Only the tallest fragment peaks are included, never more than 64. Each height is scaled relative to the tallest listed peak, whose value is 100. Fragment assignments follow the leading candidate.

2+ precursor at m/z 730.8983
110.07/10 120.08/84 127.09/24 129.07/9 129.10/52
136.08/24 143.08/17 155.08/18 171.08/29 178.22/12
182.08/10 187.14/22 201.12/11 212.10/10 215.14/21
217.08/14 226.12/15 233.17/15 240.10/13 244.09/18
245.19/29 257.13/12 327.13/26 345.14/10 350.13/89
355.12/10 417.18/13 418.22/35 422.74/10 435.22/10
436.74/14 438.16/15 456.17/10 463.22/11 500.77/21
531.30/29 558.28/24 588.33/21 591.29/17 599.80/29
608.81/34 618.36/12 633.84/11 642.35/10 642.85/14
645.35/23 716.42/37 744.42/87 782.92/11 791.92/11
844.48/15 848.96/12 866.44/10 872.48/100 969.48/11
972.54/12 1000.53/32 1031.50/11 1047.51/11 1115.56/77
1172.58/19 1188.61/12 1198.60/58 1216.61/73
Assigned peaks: 245.19 (y2+ +IL) | 418.22 (b3+ +FNR) | 531.30 (b4+ +I) | 588.33 (b5+ +G) | 645.35 (b6+ +G) | 744.42 (b7+ +V) | 872.48 (b8+ +Q) | 436.74 (b8++) | 1000.53 (b9+ +Q) | 500.77 (b9++) | 1115.56 (b10+ +D) | 558.28 (b10++) | 1216.61 (b11+ +T) | 608.81 (b11++) | 1198.60 (b11-H2O+) | 599.80 (b11-H2O++) | 716.42 (a7+) | 844.48 (a8+) | 972.54 (a9+) | 1188.61 (a11+) | 187.14 (int. TI-CO) | 215.14 (int. TI) | 217.08 (int. DT) | 244.09 (int. QD) | 257.13 (int. QQ) | 327.13 (int. QDT-H2O) | 345.14 (int. QDT) | 120.08 (imm F)
Assignment: FNRIGGVQQDTIL
Match confidence: 0.99
Chemical formula: C64H105N19O20
Calculated mass: 1459.7783 Da
Error: +2.5 ppm
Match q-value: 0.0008
Protein: Prohibitin-2 (PHB2, Q99623)
Protein positions: 52-64
Organism: Homo sapiens
Observed mass: 1459.782 Da
Order not fixed by the main ion series: F1-R3

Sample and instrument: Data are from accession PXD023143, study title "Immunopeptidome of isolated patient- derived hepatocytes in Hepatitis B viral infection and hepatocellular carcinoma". Sample organism: Homo sapiens. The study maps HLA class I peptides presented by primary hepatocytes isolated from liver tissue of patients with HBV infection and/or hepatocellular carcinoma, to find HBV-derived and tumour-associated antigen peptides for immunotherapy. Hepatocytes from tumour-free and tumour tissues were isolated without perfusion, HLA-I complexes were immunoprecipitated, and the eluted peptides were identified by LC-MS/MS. Sample details: extract: HLA-I bound peptides (immunoprecipitation). No digest: the peptides were measured without adding a protease. The measurements used Orbitrap Fusion Lumos as the mass spectrometer and HCD for fragmentation.